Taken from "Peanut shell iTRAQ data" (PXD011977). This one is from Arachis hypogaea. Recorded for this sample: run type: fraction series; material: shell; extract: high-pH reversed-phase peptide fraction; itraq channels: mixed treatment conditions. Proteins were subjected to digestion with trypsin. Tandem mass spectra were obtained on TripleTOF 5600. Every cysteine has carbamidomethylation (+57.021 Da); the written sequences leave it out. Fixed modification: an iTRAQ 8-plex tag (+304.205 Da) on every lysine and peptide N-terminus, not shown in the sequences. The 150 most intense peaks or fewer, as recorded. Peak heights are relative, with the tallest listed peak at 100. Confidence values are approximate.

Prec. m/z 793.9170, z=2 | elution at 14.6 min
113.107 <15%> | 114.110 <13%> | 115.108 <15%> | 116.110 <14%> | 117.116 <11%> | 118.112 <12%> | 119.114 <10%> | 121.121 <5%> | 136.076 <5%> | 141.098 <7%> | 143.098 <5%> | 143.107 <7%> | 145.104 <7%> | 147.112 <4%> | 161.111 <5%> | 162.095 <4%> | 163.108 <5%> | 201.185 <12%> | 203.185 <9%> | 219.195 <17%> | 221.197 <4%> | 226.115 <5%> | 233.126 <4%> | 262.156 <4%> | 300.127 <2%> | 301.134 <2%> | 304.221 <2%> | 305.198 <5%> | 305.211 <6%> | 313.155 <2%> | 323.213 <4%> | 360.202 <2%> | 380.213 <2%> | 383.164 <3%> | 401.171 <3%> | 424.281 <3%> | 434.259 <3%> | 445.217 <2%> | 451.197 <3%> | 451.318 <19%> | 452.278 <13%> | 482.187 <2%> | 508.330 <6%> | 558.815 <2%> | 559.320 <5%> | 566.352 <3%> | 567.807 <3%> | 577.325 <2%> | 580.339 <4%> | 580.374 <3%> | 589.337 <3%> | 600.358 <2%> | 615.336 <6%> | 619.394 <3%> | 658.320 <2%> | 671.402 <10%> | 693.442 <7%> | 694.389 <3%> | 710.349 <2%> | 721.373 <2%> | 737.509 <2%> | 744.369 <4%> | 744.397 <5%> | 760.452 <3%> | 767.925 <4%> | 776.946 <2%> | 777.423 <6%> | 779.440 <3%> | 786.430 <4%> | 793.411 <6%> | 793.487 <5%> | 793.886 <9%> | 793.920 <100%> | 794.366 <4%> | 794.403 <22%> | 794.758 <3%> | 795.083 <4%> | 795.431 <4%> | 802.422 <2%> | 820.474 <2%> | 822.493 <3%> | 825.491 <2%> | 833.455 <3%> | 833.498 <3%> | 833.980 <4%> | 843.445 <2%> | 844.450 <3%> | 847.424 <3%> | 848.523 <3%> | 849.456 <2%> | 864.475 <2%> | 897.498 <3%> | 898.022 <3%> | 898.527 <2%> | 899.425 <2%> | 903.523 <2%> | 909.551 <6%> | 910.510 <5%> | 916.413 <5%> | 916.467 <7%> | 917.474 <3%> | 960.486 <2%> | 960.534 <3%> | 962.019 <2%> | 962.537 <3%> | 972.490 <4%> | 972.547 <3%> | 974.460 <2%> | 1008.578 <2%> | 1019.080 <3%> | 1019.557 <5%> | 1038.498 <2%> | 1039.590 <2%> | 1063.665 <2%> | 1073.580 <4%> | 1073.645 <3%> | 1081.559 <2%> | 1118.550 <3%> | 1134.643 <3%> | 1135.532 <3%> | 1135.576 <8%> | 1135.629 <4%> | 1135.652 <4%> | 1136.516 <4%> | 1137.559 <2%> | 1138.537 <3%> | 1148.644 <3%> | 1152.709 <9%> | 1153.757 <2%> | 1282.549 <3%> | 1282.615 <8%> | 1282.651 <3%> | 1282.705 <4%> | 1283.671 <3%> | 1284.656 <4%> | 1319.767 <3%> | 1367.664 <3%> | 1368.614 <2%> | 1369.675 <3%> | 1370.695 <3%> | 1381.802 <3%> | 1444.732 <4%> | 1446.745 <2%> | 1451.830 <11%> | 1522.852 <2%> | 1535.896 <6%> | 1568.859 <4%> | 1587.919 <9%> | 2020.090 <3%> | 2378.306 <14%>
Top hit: FYEGDGYK
Confidence in the match: 99%
Modified residues: only the fixed ones; Error: -2.7 ppm; Bond coverage: 6 of 7; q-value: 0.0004; Measured neutral mass: 1585.819 Da
Fragment annotation: 451.318 = y1 +K | 671.402 = y3 +GY | 786.430 = y4 +D | 843.445 = y5 +G | 972.490 = y6 +E | 1135.576 = y7 +Y | 452.278 = b1 +F | 615.336 = b2 +Y | 744.397 = b3 +E | 1136.516 = b7 | 1118.550 = y7-NH3 | 424.281 = a1 | 793.920 = prec++ | 136.076 = imm(Y) | 305.211 = cleaved tag | 113.107 = reporter | 114.110 = reporter | 115.108 = reporter | 116.110 = reporter | 117.116 = reporter | 118.112 = reporter | 119.114 = reporter | 121.121 = reporter